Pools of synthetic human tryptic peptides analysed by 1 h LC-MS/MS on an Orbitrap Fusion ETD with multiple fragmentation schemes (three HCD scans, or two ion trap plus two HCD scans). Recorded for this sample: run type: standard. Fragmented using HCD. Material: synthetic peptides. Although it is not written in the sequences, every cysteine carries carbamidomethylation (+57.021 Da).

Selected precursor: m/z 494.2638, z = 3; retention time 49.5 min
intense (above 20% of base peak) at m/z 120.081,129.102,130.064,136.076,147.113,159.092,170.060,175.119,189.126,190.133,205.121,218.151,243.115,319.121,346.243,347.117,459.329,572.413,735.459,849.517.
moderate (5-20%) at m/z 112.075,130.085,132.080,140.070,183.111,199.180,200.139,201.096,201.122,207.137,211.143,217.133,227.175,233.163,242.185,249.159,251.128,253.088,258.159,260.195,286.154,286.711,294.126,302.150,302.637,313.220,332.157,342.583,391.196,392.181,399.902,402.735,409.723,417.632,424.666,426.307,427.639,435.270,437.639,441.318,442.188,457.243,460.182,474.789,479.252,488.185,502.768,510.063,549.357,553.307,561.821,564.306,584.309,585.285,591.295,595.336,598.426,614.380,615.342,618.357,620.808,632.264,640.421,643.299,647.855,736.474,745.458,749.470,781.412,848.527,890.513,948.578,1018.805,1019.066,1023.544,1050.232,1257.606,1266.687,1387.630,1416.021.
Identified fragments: y1 +K 147.113; y2 +A 218.151; y3 +K 346.243; y4 +L 459.329; y5 +L 572.413; y5(2+) 286.711; y7 +NY 849.517; y8 +V 948.578; y8(2+) 474.789; y10(2+) +CW 647.855; b2 +WC 347.117; b4 +WV 632.264; y1-18 129.102; y1-17 130.085; y2-18 200.139; y2-17 201.122; y4-18 441.318; a2 319.121; int(LKA) 313.220; int(NYL) 391.196; int(LLKA) 426.307; Y immonium 136.076; W immonium 159.092
Possible sequences:
1. WCWVNYLLKAK [99%]
Mods: only the fixed ones
Chemical formula: C72H105N17O15S
Calculated mass: 1479.7697 Da
Explained intensity: 43%
Backbone bonds with an ion: 9 of 10
Measured neutral mass: 1479.770 Da